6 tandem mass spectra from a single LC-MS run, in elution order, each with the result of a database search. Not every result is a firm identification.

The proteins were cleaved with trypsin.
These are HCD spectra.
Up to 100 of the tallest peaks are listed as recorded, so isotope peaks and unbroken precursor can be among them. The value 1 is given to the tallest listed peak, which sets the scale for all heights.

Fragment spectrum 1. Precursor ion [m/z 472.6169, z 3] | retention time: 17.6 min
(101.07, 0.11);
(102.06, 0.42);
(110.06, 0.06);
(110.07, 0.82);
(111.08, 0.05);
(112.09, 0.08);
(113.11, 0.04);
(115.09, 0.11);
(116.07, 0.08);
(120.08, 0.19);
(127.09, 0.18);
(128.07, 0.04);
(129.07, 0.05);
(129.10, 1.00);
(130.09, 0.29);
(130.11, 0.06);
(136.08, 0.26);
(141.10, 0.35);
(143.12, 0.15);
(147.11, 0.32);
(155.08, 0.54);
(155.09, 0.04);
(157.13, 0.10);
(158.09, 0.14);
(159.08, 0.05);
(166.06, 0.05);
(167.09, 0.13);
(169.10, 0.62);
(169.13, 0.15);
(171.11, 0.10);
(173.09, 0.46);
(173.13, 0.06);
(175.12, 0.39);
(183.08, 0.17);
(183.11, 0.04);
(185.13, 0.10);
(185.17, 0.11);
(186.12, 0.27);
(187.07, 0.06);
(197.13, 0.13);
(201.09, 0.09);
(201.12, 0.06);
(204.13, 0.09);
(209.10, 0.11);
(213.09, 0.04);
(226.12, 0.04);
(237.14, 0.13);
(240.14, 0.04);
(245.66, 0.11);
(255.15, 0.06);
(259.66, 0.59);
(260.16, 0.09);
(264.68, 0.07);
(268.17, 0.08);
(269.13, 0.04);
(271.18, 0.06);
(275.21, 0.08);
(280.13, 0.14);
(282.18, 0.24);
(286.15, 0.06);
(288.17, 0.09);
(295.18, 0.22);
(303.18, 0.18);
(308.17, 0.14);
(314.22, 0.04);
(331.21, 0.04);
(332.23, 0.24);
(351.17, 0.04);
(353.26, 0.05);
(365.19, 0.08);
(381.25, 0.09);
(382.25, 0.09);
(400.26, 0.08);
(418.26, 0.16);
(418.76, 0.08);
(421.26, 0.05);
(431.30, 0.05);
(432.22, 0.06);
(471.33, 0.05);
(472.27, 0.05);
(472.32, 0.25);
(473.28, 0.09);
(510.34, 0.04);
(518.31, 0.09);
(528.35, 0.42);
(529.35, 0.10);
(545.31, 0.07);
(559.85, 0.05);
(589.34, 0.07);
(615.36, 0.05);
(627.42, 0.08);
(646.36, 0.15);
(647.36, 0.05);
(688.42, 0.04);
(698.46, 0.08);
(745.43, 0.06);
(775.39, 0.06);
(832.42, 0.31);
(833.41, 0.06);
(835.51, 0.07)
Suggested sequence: EAPAIVHAVPVK[+57.0215]K (0.75)
Ion assignments:
ion	m/z
a1	102.06
Imm-H	110.07
Imm-H isotope	111.08
y1-H2O	129.10
y1-NH3	130.09
y1-H2O isotope	130.11
y1	147.11
a2	173.09
b2-H2O	183.08
b2	201.09
APA internal	240.14
y4^2	264.68
AVP internal	268.17
b3-H2O	280.13
PAI internal	282.18
VHA internal	308.17
y2-H2O	314.22
y2	332.23
b4-H2O	351.17
PAIV internal	381.25
PVK[+57.0215] internal	382.25
y7^2	418.26
y7^2 isotope	418.76
AIVH internal	421.26
y3	431.30
y4-H2O	510.34
PAIVH internal	518.31
y4	528.35
y4 isotope	529.35
y10^2	559.85
y5	627.42
y6	698.46
y7	835.51

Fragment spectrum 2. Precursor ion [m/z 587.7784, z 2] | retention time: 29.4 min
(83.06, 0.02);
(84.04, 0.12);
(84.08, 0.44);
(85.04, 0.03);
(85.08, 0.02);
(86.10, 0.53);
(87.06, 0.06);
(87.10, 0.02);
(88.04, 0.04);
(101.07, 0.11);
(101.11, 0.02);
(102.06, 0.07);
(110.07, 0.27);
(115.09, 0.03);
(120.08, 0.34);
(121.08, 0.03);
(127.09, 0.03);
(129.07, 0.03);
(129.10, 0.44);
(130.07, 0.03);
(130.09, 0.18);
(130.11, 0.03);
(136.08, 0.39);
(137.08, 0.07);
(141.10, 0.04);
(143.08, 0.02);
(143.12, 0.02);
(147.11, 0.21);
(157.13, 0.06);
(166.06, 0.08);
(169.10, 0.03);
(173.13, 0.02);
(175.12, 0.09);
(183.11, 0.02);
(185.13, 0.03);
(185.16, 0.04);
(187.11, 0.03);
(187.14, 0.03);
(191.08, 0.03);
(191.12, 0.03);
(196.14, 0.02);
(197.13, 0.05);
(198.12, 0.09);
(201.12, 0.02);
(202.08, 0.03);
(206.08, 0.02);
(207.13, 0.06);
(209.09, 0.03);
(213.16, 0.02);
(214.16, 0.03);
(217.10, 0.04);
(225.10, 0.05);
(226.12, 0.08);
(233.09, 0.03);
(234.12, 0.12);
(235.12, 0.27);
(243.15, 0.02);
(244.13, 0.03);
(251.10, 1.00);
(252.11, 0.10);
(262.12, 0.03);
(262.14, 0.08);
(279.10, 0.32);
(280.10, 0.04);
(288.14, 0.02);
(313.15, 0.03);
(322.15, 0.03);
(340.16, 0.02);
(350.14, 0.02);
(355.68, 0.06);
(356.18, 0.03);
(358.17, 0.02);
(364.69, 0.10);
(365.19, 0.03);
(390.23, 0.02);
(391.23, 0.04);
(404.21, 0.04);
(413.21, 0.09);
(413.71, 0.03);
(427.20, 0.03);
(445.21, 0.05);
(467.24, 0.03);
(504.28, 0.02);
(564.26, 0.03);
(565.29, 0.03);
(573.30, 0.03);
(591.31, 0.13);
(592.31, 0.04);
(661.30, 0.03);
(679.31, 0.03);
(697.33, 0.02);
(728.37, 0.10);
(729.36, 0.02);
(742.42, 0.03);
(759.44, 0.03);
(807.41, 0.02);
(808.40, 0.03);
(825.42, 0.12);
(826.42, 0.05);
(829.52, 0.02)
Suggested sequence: DYAPHSNKDK (0.99)
Modifications: none
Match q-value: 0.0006
Ion assignments:
ion	m/z
Imm-K-NH3	84.08
Imm-K-NH3 isotope	85.08
Imm-N	87.06
a1	88.04
Imm-K	101.11
Imm-H	110.07
y1-H2O	129.10
y1-NH3	130.09
y1-H2O isotope	130.11
Imm-Y	136.08
Imm-Y isotope	137.08
AP-CO internal	141.10
y1	147.11
AP internal	169.10
SN internal	202.08
HS internal	225.10
PH internal	235.12
NK internal	243.15
y2-H2O	244.13
a2	251.10
a2 isotope	252.11
y2	262.14
b2	279.10
b2 isotope	280.10
PHS internal	322.15
b3	350.14
y6-H2O^2	355.68
y6-H2O^2 isotope	356.18
NKD internal	358.17
y6^2	364.69
y6^2 isotope	365.19
y3	390.23
y7-H2O^2	404.21
y7^2	413.21
y7^2 isotope	413.71
SNKD internal	445.21
HSNK internal	467.24
y4	504.28
y5-H2O	573.30
y5	591.31
y5 isotope	592.31
PHSNKD internal	679.31
y6	728.37
y7-H2O	807.41
y7-NH3	808.40
y7	825.42
y7 isotope	826.42

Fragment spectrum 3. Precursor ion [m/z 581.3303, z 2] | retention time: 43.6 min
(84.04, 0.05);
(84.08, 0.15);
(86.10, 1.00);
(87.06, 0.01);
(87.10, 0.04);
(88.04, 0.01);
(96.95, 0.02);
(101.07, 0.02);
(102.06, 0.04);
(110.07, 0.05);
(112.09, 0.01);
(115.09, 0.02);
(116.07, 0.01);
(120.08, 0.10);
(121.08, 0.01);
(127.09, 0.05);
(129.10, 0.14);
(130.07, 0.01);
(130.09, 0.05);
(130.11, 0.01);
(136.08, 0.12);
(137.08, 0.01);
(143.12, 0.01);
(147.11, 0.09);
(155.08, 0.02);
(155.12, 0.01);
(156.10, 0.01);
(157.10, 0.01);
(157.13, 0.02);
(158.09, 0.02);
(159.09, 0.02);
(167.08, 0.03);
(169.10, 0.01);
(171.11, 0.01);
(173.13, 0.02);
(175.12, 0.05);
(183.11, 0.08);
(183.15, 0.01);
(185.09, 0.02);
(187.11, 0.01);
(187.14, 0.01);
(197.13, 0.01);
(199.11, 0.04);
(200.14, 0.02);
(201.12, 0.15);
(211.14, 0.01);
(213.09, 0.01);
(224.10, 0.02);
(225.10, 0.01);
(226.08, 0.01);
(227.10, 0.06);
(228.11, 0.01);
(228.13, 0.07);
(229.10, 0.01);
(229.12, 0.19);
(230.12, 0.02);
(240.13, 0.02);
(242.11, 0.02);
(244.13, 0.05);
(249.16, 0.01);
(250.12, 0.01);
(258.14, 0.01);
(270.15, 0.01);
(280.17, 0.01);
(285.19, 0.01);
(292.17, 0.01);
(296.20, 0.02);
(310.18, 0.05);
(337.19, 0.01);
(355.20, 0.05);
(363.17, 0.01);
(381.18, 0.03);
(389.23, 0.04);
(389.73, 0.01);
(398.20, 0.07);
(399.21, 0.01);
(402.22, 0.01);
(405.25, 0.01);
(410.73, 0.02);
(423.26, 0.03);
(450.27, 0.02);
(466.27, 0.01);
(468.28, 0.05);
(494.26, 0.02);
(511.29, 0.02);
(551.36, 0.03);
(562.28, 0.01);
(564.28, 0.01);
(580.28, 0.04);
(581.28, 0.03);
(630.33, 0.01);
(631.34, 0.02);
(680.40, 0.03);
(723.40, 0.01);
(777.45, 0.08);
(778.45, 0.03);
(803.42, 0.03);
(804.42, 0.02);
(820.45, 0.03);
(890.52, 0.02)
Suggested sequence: IDLPEK[+43.0058]LYK (0.55) / [+43.0058]-IDLPEKLYK (0.20)
Ion assignments for the leading candidate:
ion	m/z
Imm-E-H2O	84.04
Imm-K-NH3	84.08
Imm-L/I	86.10
Imm-L/I isotope	87.10
Imm-D	88.04
Imm-E	102.06
y1-H2O	129.10
y1-NH3	130.09
y1-H2O isotope	130.11
Imm-Y	136.08
Imm-Y isotope	137.08
y1	147.11
LP-CO internal	183.15
PE-CO internal	199.11
a2	201.12
LP internal	211.14
PE internal	227.10
b2	229.12
b2 isotope	230.12
K[+43.0058]L internal	285.19
y2-H2O	292.17
y2	310.18
PEK[+43.0058] internal	398.20
PEK[+43.0058] internal isotope	399.21
y6-NH3^2	402.22
y3-H2O	405.25
y6^2	410.73
y3	423.26
LPEK[+43.0058] internal	511.29
y5	723.40
y6-NH3	803.42
y6	820.45

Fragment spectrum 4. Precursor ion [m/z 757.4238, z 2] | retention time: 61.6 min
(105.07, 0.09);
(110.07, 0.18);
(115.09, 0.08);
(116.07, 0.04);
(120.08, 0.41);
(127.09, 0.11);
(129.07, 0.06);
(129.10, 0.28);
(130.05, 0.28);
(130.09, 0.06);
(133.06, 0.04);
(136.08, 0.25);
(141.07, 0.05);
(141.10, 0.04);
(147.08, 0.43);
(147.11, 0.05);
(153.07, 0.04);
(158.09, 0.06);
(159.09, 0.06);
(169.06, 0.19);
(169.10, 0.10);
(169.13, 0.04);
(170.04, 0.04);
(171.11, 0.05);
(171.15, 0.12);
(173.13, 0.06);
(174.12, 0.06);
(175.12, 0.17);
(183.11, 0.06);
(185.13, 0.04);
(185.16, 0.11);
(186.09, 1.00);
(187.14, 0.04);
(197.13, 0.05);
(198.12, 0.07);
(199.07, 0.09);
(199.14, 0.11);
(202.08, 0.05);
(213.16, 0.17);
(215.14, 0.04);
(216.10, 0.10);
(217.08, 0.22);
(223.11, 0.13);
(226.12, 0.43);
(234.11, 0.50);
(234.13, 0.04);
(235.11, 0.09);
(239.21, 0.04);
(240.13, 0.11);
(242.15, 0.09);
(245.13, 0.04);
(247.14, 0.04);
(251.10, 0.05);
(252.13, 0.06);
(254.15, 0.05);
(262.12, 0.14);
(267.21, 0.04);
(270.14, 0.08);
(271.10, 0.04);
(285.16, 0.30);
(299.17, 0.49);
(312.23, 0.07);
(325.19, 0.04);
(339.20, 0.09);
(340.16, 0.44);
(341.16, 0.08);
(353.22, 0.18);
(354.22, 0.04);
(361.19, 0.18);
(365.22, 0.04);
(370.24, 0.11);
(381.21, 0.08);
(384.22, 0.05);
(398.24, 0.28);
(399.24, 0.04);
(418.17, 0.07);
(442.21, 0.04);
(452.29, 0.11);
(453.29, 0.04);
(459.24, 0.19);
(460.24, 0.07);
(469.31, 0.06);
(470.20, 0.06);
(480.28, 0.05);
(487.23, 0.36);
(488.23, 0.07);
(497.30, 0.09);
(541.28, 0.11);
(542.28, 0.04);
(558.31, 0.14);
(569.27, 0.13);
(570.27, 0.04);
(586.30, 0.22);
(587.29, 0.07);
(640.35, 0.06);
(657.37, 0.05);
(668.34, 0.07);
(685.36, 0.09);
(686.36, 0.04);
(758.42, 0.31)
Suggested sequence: GQLVVVPQNFVVSQ (0.45)
Ion assignments:
ion	m/z
Imm-F	120.08
y1-H2O	129.07
y1-NH3	130.05
y1	147.08
a2	158.09
b2-NH3	169.06
b2	186.09
y2-H2O	216.10
y2-NH3	217.08
y2	234.11
y2 isotope	235.11
b3	299.17
LVV internal	312.23
VPQ internal	325.19
PQN internal	340.16
PQN internal isotope	341.16
NFV internal	361.19
a4	370.24
b4-NH3	381.21
b4	398.24
b4 isotope	399.24
a5	469.31
b5-NH3	480.28
PQNF internal	487.23
PQNF internal isotope	488.23
b5	497.30
PQNFV internal	586.30
PQNFVV internal	685.36

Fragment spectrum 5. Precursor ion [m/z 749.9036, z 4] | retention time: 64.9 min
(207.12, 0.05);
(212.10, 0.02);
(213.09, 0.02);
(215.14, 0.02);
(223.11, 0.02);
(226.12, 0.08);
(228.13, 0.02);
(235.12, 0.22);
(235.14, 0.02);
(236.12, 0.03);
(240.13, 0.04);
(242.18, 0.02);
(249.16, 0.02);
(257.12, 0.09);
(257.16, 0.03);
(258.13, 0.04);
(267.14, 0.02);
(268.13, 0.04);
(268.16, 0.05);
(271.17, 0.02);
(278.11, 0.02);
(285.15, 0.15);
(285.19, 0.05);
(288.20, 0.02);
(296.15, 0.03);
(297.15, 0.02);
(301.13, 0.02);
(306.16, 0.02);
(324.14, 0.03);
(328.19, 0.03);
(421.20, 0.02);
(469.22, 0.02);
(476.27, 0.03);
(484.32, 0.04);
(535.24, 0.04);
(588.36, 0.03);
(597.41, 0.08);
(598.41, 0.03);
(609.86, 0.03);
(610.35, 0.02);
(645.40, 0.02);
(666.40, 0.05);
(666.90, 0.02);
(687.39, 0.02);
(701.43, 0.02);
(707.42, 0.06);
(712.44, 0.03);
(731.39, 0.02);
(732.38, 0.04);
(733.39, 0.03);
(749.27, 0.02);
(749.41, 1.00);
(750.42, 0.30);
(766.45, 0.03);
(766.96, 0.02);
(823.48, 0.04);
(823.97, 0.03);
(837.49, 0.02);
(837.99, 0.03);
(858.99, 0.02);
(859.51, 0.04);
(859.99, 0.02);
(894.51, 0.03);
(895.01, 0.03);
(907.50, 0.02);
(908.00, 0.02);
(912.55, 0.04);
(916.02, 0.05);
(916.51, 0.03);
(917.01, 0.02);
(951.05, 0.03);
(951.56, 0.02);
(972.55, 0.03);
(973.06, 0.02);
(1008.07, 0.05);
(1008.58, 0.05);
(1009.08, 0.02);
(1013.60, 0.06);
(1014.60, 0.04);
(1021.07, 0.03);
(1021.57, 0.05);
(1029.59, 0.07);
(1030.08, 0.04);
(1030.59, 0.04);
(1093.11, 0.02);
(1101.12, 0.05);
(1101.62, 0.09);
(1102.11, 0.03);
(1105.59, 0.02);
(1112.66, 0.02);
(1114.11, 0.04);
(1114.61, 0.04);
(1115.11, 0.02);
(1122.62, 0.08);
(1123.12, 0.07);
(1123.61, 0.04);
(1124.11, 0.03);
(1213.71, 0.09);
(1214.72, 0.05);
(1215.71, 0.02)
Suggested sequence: NGIYAPHWNINANSLLYVIRGE[+14.0157]GRVR (0.25) / NGIYAPHWNINANSLLYVIRGEGR[+14.0157]VR (0.10)
Ion assignments for the leading candidate:
ion	m/z
a3	257.16
b3-H2O	267.14
b3-NH3	268.13
b3	285.15
APH internal	306.16
PHW internal	421.20
YAPH internal	469.22
PHWN internal	535.24
y10^2	609.86
y10^2 isotope	610.35
y11^2	666.40
y11^2 isotope	666.90
y6	687.39
y13^2	766.45
y13^2 isotope	766.96
y14^2	823.48
y14^2 isotope	823.97
y15^2	858.99
y16-NH3^2	907.50
y16-NH3^2 isotope	908.00
y16^2	916.02
y16^2 isotope	916.51
y16^2 2nd isotope	917.01
y17^2	972.55
y18-NH3^2	1021.07
y18-NH3^2 isotope	1021.57
y18^2	1029.59
y18^2 isotope	1030.08
y18^2 2nd isotope	1030.59
y19-NH3^2	1114.11
y19-NH3^2 isotope	1114.61
y19-NH3^2 2nd isotope	1115.11
y19^2	1122.62
y19^2 isotope	1123.12
y19^2 2nd isotope	1123.61
y19^2 3rd isotope	1124.11

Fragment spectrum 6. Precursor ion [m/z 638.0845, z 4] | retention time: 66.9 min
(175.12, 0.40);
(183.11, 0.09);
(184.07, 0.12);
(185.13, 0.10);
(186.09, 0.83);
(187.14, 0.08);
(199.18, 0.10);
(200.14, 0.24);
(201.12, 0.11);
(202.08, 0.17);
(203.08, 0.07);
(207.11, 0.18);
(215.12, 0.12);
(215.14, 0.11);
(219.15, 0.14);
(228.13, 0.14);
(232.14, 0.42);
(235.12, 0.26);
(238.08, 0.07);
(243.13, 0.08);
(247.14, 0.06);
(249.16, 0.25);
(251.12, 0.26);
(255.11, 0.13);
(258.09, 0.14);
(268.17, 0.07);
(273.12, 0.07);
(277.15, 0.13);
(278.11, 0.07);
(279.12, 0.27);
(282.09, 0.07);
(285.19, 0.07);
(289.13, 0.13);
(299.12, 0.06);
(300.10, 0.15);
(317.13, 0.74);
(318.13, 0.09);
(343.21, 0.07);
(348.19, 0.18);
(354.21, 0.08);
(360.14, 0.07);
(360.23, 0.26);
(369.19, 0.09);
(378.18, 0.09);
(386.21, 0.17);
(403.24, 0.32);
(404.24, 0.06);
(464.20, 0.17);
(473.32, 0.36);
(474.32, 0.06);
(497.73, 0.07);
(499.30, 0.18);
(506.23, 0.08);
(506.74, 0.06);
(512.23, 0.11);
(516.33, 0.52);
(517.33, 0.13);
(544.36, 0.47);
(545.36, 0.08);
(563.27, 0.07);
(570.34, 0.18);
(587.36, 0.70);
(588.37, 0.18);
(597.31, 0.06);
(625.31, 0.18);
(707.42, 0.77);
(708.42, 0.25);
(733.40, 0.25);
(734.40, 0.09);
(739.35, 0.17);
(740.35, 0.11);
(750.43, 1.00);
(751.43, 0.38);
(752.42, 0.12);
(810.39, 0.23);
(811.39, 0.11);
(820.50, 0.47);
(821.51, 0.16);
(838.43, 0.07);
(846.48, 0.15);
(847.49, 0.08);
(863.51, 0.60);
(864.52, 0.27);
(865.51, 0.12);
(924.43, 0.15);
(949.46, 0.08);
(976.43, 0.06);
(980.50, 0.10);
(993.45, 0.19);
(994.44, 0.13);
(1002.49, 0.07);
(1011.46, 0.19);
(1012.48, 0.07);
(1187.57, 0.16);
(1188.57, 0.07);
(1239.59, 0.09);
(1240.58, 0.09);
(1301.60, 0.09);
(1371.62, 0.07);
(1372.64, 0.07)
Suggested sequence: NAMFVPHYNLNANSIIYALK[+43.0058]GR (0.45) / NAMFVPHYNLNANSILYALK[+43.0058]GR (0.45)
Ion assignments for the leading candidate:
ion	m/z
y1	175.12
SI-H2O internal	183.11
NS-H2O internal	184.07
AL internal	185.13
b2	186.09
NL-CO internal	200.14
SI internal	201.12
NS internal	202.08
AM internal	203.08
y2-NH3	215.12
FV-CO internal	219.15
NL internal	228.13
y2	232.14
PH internal	235.12
FV internal	247.14
IY-CO internal	249.16
MF-CO internal	251.12
ANS-H2O internal	255.11
ANS internal	273.12
IY internal	277.15
YN internal	278.11
MF internal	279.12
LK[+43.0058] internal	285.19
a3	289.13
b3-H2O	299.12
b3-NH3	300.10
b3	317.13
b3 isotope	318.13
IYA internal	348.19
MFV internal	378.18
y3-NH3	386.21
y3	403.24
y3 isotope	404.24
b4	464.20
y4-NH3	499.30
PHYN internal	512.23
y4	516.33
y4 isotope	517.33
b5	563.27
y5-NH3	570.34
y5	587.36
y5 isotope	588.37
PHYNL internal	625.31
y6-NH3	733.40
y6-NH3 isotope	734.40
PHYNLN internal	739.35
PHYNLN internal isotope	740.35
y6	750.43
y6 isotope	751.43
y7-NH3	846.48
y7-NH3 isotope	847.49
y7	863.51
y7 isotope	864.52
b10	1187.57
b10 isotope	1188.57
b11	1301.60
b12	1372.64